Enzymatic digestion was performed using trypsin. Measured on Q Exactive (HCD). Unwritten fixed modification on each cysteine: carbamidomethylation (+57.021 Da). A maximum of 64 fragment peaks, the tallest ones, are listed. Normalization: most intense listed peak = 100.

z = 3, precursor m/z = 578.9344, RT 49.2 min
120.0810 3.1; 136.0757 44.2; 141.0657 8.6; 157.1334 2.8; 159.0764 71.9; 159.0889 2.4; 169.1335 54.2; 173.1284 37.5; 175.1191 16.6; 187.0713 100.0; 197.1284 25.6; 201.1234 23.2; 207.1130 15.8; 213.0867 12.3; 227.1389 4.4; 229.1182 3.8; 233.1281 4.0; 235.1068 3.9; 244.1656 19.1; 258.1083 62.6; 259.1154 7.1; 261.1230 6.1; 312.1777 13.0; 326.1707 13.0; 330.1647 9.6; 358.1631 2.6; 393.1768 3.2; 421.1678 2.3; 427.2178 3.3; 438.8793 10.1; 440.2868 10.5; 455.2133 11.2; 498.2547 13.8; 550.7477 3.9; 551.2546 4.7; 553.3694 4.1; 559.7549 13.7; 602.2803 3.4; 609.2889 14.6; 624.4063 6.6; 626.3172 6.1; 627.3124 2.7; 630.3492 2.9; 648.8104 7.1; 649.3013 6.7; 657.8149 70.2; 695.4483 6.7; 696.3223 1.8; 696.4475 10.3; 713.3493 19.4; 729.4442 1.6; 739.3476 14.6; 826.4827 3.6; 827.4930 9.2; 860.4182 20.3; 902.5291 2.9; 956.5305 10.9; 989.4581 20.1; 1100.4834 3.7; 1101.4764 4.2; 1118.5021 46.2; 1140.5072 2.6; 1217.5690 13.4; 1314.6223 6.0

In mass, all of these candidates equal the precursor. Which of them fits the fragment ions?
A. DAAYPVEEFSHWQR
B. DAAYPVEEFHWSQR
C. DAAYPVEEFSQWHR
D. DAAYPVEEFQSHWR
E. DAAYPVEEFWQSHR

Which one? C, DAAYPVEEFSQWHR. b and y ions that find a matching peak: 15 for A, 14 for B, 17 for C, 15 for D and 15 for E.

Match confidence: 0.99
Assigned peaks:
175.1191	y1
312.1777	y2
498.2547	y3
626.3172	y4
713.3493	y5
860.4182	y6
989.4581	y7
1118.5021	y8
559.7549	y8^2
1217.5690	y9
609.2889	y9^2
1314.6223	y10
657.8149	y10^2
739.3476	y11^2
187.0713	b2
258.1083	b3
421.1678	b4
696.3223	y5-17
1100.4834	y8-18
1101.4764	y8-17
550.7477	y8-18^2
648.8104	y10-18^2
649.3013	y10-17^2
159.0764	a2
393.1768	a4
169.1335	PV-28 internal
197.1284	PV internal
207.1130	AY-28 internal
229.1182	VE internal
233.1281	YP-28 internal
235.1068	AY internal
261.1230	YP internal
326.1707	PVE internal
358.1631	VEE internal
455.2133	PVEE internal
602.2803	PVEEF internal
120.0810	imm. F
136.0757	imm. Y
551.2546	y8-18^2+i
Further peaks fit a co-eluting peptide: SLEMAALPVPK [z=2] - b2 201.1234, y2 244.1656, b3 330.1647, y4 440.2868, y5 553.3694, y6 624.4063, y7 695.4483, y8 826.4827